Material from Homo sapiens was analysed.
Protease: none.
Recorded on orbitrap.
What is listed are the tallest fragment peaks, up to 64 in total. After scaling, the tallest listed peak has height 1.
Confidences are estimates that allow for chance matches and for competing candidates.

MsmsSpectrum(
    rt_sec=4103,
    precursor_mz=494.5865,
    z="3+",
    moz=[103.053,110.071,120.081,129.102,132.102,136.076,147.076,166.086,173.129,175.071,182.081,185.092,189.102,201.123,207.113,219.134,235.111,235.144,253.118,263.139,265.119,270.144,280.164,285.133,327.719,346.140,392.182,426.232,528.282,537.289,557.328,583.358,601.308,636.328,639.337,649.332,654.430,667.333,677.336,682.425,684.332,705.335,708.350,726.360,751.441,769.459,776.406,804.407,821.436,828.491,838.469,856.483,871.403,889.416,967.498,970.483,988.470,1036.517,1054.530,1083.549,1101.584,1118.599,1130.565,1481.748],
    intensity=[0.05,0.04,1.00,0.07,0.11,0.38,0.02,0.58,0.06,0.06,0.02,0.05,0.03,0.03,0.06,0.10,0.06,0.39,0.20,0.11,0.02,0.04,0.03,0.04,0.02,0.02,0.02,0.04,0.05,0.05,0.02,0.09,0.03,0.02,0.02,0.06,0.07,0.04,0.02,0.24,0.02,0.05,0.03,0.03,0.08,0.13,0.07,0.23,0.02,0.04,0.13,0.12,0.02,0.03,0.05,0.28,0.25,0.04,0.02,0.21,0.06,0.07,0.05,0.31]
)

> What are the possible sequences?
VYEKFHPSIQSF, probability 99%

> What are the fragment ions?
Imm-H	110.071
Imm-F	120.081
Imm-Y	136.076
y1+	166.086
internal SI-CO	173.129
internal PS	185.092
internal SI	201.123
y2-H2O+	235.111
a2+	235.144
y2+	253.118
b2+	263.139
internal FH	285.133
b3+	392.182
internal PSIQ	426.232
y10-H2O++	601.308
b5-H2O+	649.332
b5+	667.333
a6+	776.406
b6+	804.407
b8-H2O+	970.483
b8+	988.470
b9-H2O+	1083.549
b9+	1101.584
precursor+	1481.748
Apparently also in the isolation window: LVRDVVSSL [z=2] - y1+ 132.102, y2+ 219.134, b5+ 583.358, b6+ 682.425, b7+ 769.459, b8+ 856.483